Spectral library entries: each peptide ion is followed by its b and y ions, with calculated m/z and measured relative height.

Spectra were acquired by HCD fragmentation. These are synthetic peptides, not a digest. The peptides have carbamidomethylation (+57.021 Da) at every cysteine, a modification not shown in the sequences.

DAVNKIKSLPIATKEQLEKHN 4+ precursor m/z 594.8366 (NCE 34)
133.061 37 [y1]; 187.071 72 [b2]
214.119 8 [y5^3+]; 270.120 66 [y2]
286.140 19 [b3]; 384.704 2 [y6^2+]
385.232 2 [b7^2+]; 398.215 18 [y3]
400.183 7 [b4]; 428.748 14 [b8^2+]
449.225 3 [y7^2+]; 469.925 88 [y12^3+]
485.290 13 [b9^2+]; 507.619 3 [y13^3+]
513.272 18 [y8^2+]; 527.257 11 [y4]
528.278 8 [b5]; 563.796 18 [y9^2+]
579.328 4 [y15^3+]; 579.668 3 [b16^3+]
599.315 78 [y10^2+]; 617.363 2 [b17^3+]
640.341 13 [y5]; 641.362 25 [b6]
655.857 32 [y11^2+]; 659.721 5 [y17^3+]
660.377 3 [b18^3+]; 697.736 14 [y18^3+]
704.383 100 [y12^2+]; 730.758 10 [y19^3+]
760.925 3 [y13^2+]; 768.400 7 [y6]
804.441 8 [y14^2+]; 856.489 5 [b8]
868.489 7 [y15^2+]; 868.999 7 [b16^2+]
897.442 10 [y7]; 925.031 3 [y16^2+]
925.541 3 [b17^2+]; 969.573 7 [b9]
1025.537 4 [y8]; 1126.585 4 [y9]
1197.622 5 [y10]

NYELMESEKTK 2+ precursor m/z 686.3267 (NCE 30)
147.113 14 [y1]; 248.160 17 [y2]
278.114 81 [b2]; 376.255 13 [y3]
407.156 77 [b3]; 483.252 5 [y8^2+]
505.298 4 [y4]; 520.240 18 [b4]
547.774 15 [y9^2+]; 592.330 27 [y5]
629.305 25 [y10^2+]; 651.281 3 [b5]
721.373 41 [y6]; 852.413 90 [y7]
965.497 100 [y8]; 1094.540 100 [y9]

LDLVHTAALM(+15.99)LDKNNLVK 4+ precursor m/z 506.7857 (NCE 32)
147.113 70 [y1]; 229.118 100 [b2]
246.181 32 [y2]; 289.668 2 [b5^2+]
342.202 4 [b3]; 358.227 13 [y6^2+]
359.265 5 [y3]; 411.229 6 [b8^2+]
415.740 7 [y7^2+]; 467.771 1 [b9^2+]
472.282 8 [y8^2+]; 473.308 4 [y4]
528.624 84 [y14^3+]; 541.289 3 [b10^2+]
545.800 11 [y9^2+]; 561.647 23 [y15^3+]
578.330 13 [b5]; 587.351 15 [y5]
599.341 26 [y16^3+]; 602.342 11 [y10^2+]
626.677 1 [b17^3+]; 637.684 83 [y17^3+]
637.860 14 [y11^2+]; 673.379 26 [y12^2+]
679.377 2 [b6]; 715.446 22 [y6]
719.392 13 [b13^2+]; 723.903 60 [y13^2+]
750.414 2 [b7]; 776.414 7 [b14^2+]
792.432 51 [y14^2+]; 821.452 33 [b8]
830.473 29 [y7]; 833.435 11 [b15^2+]
841.967 11 [y15^2+]; 934.536 3 [b9]
943.557 28 [y8]; 1081.571 5 [b10]
1090.593 5 [y9]; 1203.677 2 [y10]

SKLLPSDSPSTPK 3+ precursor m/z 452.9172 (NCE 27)
147.113 20 [y1]; 216.134 19 [b2]
244.166 45 [y2]; 265.153 60 [y5^2+]
270.181 7 [b5^2+]; 308.669 15 [y6^2+]
313.697 4 [b6^2+]; 329.218 14 [b3]
345.213 7 [y3]; 371.211 5 [b7^2+]
414.727 4 [b8^2+]; 432.245 25 [y4]
442.302 76 [b4]; 458.225 31 [y9^2+]
529.298 100 [y5]; 539.355 5 [b5]
557.293 2 [b11^2+]; 571.309 4 [y11^2+]
616.330 42 [y6]; 626.387 5 [b6]
731.357 28 [y7]; 741.414 32 [b7]
818.389 20 [y8]; 915.442 4 [y9]

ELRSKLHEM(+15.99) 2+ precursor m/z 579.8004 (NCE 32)
166.053 17 [y1]; 295.096 20 [y2]
399.235 9 [b3]; 432.155 33 [y3]
432.756 81 [b7^2+]; 497.277 100 [b8^2+]
515.279 43 [y8^2+]; 614.362 22 [b5]
727.446 30 [b6]; 864.505 49 [b7]
993.548 11 [b8]

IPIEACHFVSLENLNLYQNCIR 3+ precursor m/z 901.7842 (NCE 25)
175.119 41 [y1]; 211.144 22 [b2]
484.737 10 [b8^2+]; 562.277 28 [y4]
577.787 13 [b10^2+]; 690.335 60 [y5]
698.850 39 [b12^2+]; 755.872 62 [b13^2+]
812.414 52 [b14^2+]; 821.397 16 [b7]
853.398 100 [y6]; 869.435 51 [b15^2+]
925.977 31 [b16^2+]; 966.483 30 [y7]
1067.534 19 [b9]; 1080.526 56 [y8]
1193.609 18 [y9]; 1307.652 20 [y10]

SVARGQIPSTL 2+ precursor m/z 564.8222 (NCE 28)
132.102 5 [y1]; 187.108 3 [b2]
233.150 22 [y2]; 258.145 2 [b3]
300.167 1 [b6^2+]; 320.182 3 [y3]
356.709 3 [b7^2+]; 405.235 9 [b8^2+]
414.246 2 [b4]; 417.234 48 [y4]
448.751 2 [b9^2+]; 471.267 1 [b5]
499.275 2 [b10^2+]; 530.318 2 [y5]
599.326 12 [b6]; 712.410 100 [b7]
715.398 1 [y7]; 809.463 1 [b8]
871.500 1 [y8]; 896.495 12 [b9]
942.537 4 [y9]; 997.543 4 [b10]

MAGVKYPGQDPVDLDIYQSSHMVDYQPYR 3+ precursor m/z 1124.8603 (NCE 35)
175.119 23 [y1]; 203.085 40 [b2]
260.106 88 [b3]; 282.150 4 [y4^2+]
338.182 4 [y2]; 359.175 27 [b4]
435.235 39 [y3]; 563.294 9 [y4]
604.779 7 [y9^2+]; 650.333 41 [b6]
726.357 100 [y5]; 837.372 4 [y13^2+]
841.384 34 [y6]; 932.466 4 [b9]
940.452 26 [y7]; 1047.493 12 [b10]
1065.484 3 [y17^2+]; 1071.493 28 [y8]
1208.552 18 [y9]; 1295.584 17 [y10]
1382.616 27 [y11]; 1510.674 15 [y12]
1673.738 16 [y13]; 1786.822 9 [y14]

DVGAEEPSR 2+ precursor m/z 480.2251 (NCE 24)
175.119 1 [y1]; 215.103 28 [b2]
262.151 1 [y2]; 272.124 14 [b3]
309.148 2 [y5^2+]; 343.161 7 [b4]
344.667 1 [y6^2+]; 359.204 12 [y3]
373.177 3 [y7^2+]; 422.712 2 [y8^2+]
472.204 2 [b5]; 488.246 12 [y4]
601.246 1 [b6]; 617.289 24 [y5]
688.326 8 [y6]; 745.348 100 [y7]

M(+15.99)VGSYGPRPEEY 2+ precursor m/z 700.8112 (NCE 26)
182.081 13 [y1]; 247.111 36 [b2]
304.133 12 [b3]; 391.165 8 [b4]
537.219 11 [y4]; 610.274 8 [b11^2+]
790.373 21 [y6]; 847.394 53 [y7]
864.403 10 [b8]; 1010.458 25 [y8]
1090.499 5 [b10]; 1097.490 20 [y9]
1154.511 100 [y10]; 1253.580 5 [y11]

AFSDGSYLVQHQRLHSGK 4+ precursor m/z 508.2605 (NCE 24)
147.113 2 [y1]; 219.113 17 [b2]
306.145 2 [b3]; 349.209 1 [y6^2+]
481.768 1 [y8^2+]; 489.272 3 [y12^3+]
518.283 2 [y13^3+]; 537.290 15 [y14^3+]
545.797 7 [y9^2+]; 575.632 12 [y15^3+]
595.331 9 [y10^2+]; 604.643 100 [y16^3+]
628.643 1 [b17^3+]; 651.873 12 [y11^2+]
653.666 10 [y17^3+]; 733.405 12 [y12^2+]
776.921 4 [y13^2+]; 805.432 20 [y14^2+]
862.945 5 [y15^2+]; 906.461 1 [y16^2+]

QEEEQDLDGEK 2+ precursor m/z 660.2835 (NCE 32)
147.113 35 [y1]; 258.108 28 [b2]
276.155 9 [y2]; 333.177 100 [y3]
387.151 10 [b3]; 402.690 2 [y7^2+]
448.204 65 [y4]; 467.212 1 [y8^2+]
516.194 3 [b4]; 531.733 1 [y9^2+]
561.288 48 [y5]; 644.252 1 [b5]
676.315 71 [y6]; 759.279 1 [b6]
804.373 36 [y7]; 872.363 1 [b7]
933.416 30 [y8]; 987.390 1 [b8]
1062.459 36 [y9]; 1173.454 4 [b10]
1191.501 8 [y10]

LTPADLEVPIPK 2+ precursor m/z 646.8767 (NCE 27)
147.113 1 [y1]; 215.139 7 [b2]
244.166 12 [y2]; 357.250 1 [y3]
383.229 1 [b4]; 398.252 1 [y7^2+]
454.302 6 [y4]; 498.256 1 [b5]
539.811 100 [y10^2+]; 553.371 3 [y5]
590.335 4 [y11^2+]; 611.340 1 [b6]
682.413 5 [y6]; 740.383 1 [b7]
795.497 3 [y7]; 839.451 1 [b8]
910.524 9 [y8]; 936.504 1 [b9]
981.562 4 [y9]; 1049.588 1 [b10]
1078.614 16 [y10]; 1179.662 1 [y11]